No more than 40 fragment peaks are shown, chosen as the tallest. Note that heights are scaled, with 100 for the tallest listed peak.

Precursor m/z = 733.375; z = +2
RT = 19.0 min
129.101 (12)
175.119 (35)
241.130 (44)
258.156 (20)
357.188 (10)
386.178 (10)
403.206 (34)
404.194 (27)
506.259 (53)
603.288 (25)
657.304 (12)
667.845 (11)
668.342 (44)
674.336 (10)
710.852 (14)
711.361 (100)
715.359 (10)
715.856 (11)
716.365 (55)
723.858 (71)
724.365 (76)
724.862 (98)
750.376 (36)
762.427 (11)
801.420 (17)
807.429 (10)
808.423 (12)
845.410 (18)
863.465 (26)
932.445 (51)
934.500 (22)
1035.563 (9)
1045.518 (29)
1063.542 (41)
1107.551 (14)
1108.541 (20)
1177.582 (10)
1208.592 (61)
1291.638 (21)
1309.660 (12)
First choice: TRYLSEIAENNR [99%]
PTMs: none
Formula: C61H100N20O22
Calculated monoisotopic mass: 1464.7321 Da
Intensity explained: 62%
Backbone bonds with an ion: 10 of 11
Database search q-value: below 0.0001
Taxon: Cellulophaga lytica
Observed mass: 1464.735 Da
Stretches of unproven order: T1-R2
Annotated peaks: y1 (175.119) | b2-NH3 (241.130) | b2 (258.156) | y3-NH3 (386.178) | y3 (403.206) | b3-NH3 (404.194) | y5 (603.288) | y11-NH3²⁺ (674.336) | y6 (716.365) | p-H2O²⁺ (724.365) | p-NH3²⁺ (724.862) | b6 (750.376) | y7 (845.410) | b7 (863.465) | y8 (932.445) | b8 (934.500) | y9 (1045.518) | b9 (1063.542) | b10 (1177.582) | y10 (1208.592) | b11 (1291.638)

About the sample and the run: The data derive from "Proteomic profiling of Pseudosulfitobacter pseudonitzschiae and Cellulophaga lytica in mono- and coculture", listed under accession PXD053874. The study covers Cellulophaga lytica and Pseudosulfitobacter pseudonitzschiae. Protein digestion was performed with trypsin. Setup: Orbitrap Exploris 480, HCD.